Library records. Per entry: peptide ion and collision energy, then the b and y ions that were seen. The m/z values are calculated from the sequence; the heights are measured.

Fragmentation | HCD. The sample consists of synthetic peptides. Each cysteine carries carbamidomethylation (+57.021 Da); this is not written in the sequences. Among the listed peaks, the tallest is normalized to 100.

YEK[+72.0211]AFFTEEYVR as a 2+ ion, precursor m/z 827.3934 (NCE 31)
1361.6736[1] = y10+
1161.5575[24] = y9+
1090.5204[40] = y8+
943.4520[31] = y7+
796.3835[36] = y6+
711.3348[6] = b5+
695.3359[26] = y5+
566.2933[21] = y4+
564.2664[23] = b4+
493.2293[83] = b3+
472.2296[98] = y7++
437.2507[21] = y3+
293.1132[35] = b2+
274.1874[9] = y2+
175.1190[100] = y1+

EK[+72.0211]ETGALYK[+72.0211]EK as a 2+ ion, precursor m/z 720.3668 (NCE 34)
1110.5677[92] = y9+
981.5251[100] = y8+
880.4775[81] = y7+
823.4560[25] = y6+
752.4189[49] = y5+
639.3348[75] = y4+
476.2715[79] = y3+
459.2086[18] = b3+
330.1660[55] = b2+
276.1554[28] = y2+
147.1128[24] = y1+

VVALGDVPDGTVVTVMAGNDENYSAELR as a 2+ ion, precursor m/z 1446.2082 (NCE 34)
1768.8170[46] = y16+
1669.7487[71] = y15+
1568.7009[33] = y14+
1469.6326[83] = y13+
1338.5920[84] = y12+
1267.5549[61] = y11+
981.4636[59] = y8+
852.4210[26] = y7+
555.3137[77] = b6+
288.2030[25] = y2+
270.1812[100] = b3+
199.1441[50] = b2+
175.1190[26] = y1+

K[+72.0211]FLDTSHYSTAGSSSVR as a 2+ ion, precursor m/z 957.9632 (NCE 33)
1567.7347[27] = y15+
1454.6506[40] = y14+
1339.6237[40] = y13+
1238.5760[51] = y12+
1151.5439[65] = y11+
1151.5367[65] = b9+
1064.5048[12] = b8+
1014.4850[100] = y10+
901.4414[12] = b7+
857.9052[11] = y16++
851.4218[96] = y9+
784.3710[22] = y15++
764.3897[30] = y8+
764.3825[30] = b6+
727.8290[14] = y14++
670.3155[5] = y13++
663.3420[26] = y7+
619.7916[4] = y12++
592.3049[30] = y6+
576.3028[10] = b4+
576.2756[12] = y11++
576.2720[12] = b9++
535.2834[6] = y5+
461.2758[27] = b3+
448.2514[6] = y4+
361.2194[5] = y3+
348.1918[51] = b2+
274.1874[6] = y2+
175.1190[28] = y1+

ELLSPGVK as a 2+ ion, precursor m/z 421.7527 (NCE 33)
713.4556[2] = y7+
600.3715[34] = y6+
487.2875[60] = y5+
400.2554[100] = y4+
303.2027[14] = y3+
300.6894[1] = y6++
246.1812[12] = y2+
244.1474[1] = y5++
243.1339[6] = b2+
200.6314[5] = y4++
147.1128[13] = y1+

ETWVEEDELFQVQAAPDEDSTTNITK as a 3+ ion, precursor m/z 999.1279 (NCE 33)
1362.6383[16] = y13+
1291.6012[27] = y12+
1220.5641[100] = y11+
1131.4840[11] = b9+
1123.5114[17] = y10+
1018.4000[16] = b8+
1008.4844[23] = y9+
889.3574[9] = b7+
774.3304[7] = b6+
764.4149[16] = y7+
645.2878[8] = b5+
610.7857[19] = y11++
475.2875[13] = y4+
248.1605[10] = y2+
147.1128[13] = y1+

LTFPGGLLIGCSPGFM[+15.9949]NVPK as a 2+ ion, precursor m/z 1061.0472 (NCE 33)
1662.8342[8] = y16+
1209.5391[22] = y11+
992.4870[26] = y9+
905.4550[72] = y8+
799.4713[8] = b8+
686.3872[9] = b7+
604.3123[20] = y5+
457.2769[12] = y4+
343.2340[6] = y3+
244.1656[100] = y2+
215.1390[15] = b2+
147.1128[28] = y1+

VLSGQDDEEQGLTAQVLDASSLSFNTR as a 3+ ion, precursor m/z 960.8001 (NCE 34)
1309.6747[36] = y12+
1210.6062[25] = y11+
1097.5222[42] = y10+
1083.5374[21] = y20++
982.4952[26] = y9+
911.4581[19] = y8+
737.3940[30] = y6+
624.3100[30] = y5+
357.2133[23] = b4+
213.1598[19] = b2+
175.1190[100] = y1+

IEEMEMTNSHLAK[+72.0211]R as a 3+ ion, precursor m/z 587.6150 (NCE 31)
1389.6614[1] = y11+
1258.6208[4] = y10+
1202.4817[3] = b10+
1129.5782[3] = y9+
998.5378[26] = y8+
897.4901[12] = y7+
824.3769[12] = y13++
783.4471[15] = y6+
763.3001[1] = b6+
759.8556[29] = y12++
696.4152[6] = y5+
695.3343[6] = y11++
658.2865[3] = b11++
629.8141[28] = y10++
565.2928[32] = y9++
559.3562[23] = y4+
503.2170[1] = b4+
499.7725[23] = y8++
449.2487[31] = y7++
446.2722[11] = y3+
392.2272[2] = y6++
375.2350[6] = y2+
372.1765[13] = b3+
348.7112[7] = y5++
243.1339[100] = b2+
175.1190[50] = y1+

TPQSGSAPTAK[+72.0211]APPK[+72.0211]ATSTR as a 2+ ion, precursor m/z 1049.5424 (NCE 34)
1771.9185[9] = y17+
1684.8865[10] = y16+
1627.8650[7] = y15+
1540.8329[12] = y14+
1469.7958[96] = y13+
1372.7430[7] = y12+
1271.6954[13] = y11+
1200.6583[18] = y10+
1169.5797[3] = b12+
1000.5422[39] = y9+
929.5051[100] = y8+
832.4523[7] = y7+
629.2889[6] = b7+
558.2518[3] = b6+
535.2834[8] = y5+
471.2198[3] = b5+
464.2463[4] = y4+
414.1983[4] = b4+
363.1987[4] = y3+
327.1663[4] = b3+
276.1666[2] = y2+
199.1077[4] = b2+
175.1190[5] = y1+

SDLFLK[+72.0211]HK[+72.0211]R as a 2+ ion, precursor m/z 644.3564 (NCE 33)
1113.5939[4] = b8+
1085.6466[11] = y7+
972.5625[69] = y6+
913.4778[7] = b7+
825.4941[100] = y5+
776.4189[3] = b6+
712.4100[100] = y4+
600.8404[6] = y8++
576.3028[6] = b5+
543.3269[39] = y7++
512.2939[83] = y3+
486.7849[44] = y6++
463.2187[21] = b4+
413.2507[18] = y5++
375.2350[29] = y2+
356.7086[7] = y4++
316.1503[71] = b3+
203.0663[18] = b2+
175.1190[44] = y1+

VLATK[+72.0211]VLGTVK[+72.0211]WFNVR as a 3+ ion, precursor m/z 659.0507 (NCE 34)
1390.7842[4] = y11+
1291.7157[14] = y10+
1178.6317[22] = y9+
1121.6102[6] = y8+
1020.5625[14] = y7+
921.4941[70] = y6+
854.5346[3] = b8+
846.4776[2] = y13++
797.5131[4] = b7+
721.3780[100] = y5+
684.4291[15] = b6+
585.3607[13] = b5+
535.2987[53] = y4+
461.2507[9] = y6++
399.2602[3] = b7++
388.2303[17] = y3+
385.2445[3] = b4+
293.1840[2] = b5++
284.1969[5] = b3+
274.1874[7] = y2+
213.1598[31] = b2+
175.1190[24] = y1+

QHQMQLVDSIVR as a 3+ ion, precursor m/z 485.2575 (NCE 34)
865.4349[1] = b7+
801.4828[14] = y7+
766.3665[12] = b6+
688.3988[33] = y6+
653.2824[20] = b5+
589.3304[100] = y5+
525.2238[17] = b4+
474.3035[48] = y4+
394.1833[18] = b3+
387.2714[6] = y3+
327.1448[7] = b5++
274.1874[9] = y2+
266.1248[12] = b2+
263.1155[2] = b4++
175.1190[25] = y1+

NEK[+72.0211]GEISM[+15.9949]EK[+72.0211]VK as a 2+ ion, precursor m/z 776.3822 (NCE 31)
1308.6715[7] = y10+
1108.5554[100] = y9+
1051.5339[29] = y8+
922.4914[48] = y7+
809.4073[68] = y6+
722.3753[14] = y5+
654.8394[12] = y10++
653.7952[2] = b10++
630.2729[23] = b5+
575.3399[26] = y4+
526.2706[8] = y8++
489.2159[1] = b8++
446.2973[34] = y3+
444.2089[72] = b3+
246.1812[7] = y2+
244.0928[39] = b2+
147.1128[63] = y1+